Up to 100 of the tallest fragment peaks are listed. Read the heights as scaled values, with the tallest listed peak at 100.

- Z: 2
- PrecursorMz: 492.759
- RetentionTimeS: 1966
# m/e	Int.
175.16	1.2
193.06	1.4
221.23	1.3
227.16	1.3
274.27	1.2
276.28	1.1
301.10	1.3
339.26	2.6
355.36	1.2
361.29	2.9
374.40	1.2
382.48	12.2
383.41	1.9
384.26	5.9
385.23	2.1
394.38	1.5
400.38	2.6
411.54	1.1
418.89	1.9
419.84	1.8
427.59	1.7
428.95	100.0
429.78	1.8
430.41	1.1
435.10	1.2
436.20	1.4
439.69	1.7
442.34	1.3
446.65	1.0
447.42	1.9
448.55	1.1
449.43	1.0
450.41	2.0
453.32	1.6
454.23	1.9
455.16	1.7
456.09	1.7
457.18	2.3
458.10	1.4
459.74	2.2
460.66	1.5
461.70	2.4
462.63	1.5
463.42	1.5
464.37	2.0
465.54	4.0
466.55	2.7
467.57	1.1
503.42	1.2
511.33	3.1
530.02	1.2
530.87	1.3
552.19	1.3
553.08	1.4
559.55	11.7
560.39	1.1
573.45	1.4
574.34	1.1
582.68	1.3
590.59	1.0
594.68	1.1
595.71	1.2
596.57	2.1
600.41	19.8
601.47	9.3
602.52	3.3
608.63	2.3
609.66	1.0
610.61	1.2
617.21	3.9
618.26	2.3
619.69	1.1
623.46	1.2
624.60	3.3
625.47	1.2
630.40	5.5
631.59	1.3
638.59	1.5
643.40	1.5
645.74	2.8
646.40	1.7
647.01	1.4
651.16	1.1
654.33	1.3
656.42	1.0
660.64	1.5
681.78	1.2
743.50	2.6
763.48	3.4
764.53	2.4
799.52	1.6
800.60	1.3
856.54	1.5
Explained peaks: 361.29 (y2), 630.40 (y5), 428.95 (y7^2+), 464.37 (y8^2+), 511.33 (b6), 624.60 (b7), 384.26 (a5), 625.47 (b7 iso1), 631.59 (y5 iso1)
Peptide call: GAPEGVLE(cam)R (prob. 90%)
PTMs: carbamidomethylation on E8
Calculated monoisotopic mass: 983.5036 Da
Explained intensity: 40%
Bonds covered: 5 of 8
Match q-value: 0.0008
From protein: Calcium-transporting ATPase sarcoplasmic/endoplasmic reticulum type (SERCA, P22700)
Taxon: Drosophila melanogaster
Precursor neutral mass: 983.503 Da

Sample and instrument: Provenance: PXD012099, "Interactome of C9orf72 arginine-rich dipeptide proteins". The origin of the sample is Drosophila melanogaster. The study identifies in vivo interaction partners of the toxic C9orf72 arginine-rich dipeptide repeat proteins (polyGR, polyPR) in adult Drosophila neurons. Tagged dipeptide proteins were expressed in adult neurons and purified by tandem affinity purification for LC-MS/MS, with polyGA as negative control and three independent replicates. Experimental condition: material: brain (adult neurons); genotype: elavGS-driven polyPR (90-100 repeats) with GSTAP tag; treatment: bait: polyPR; extract: tandem affinity purification (GSTAP). The proteins had been digested by trypsin. Acquired on LTQ Orbitrap Velos with CID. Fragment m/z values are accurate only to about 0.5.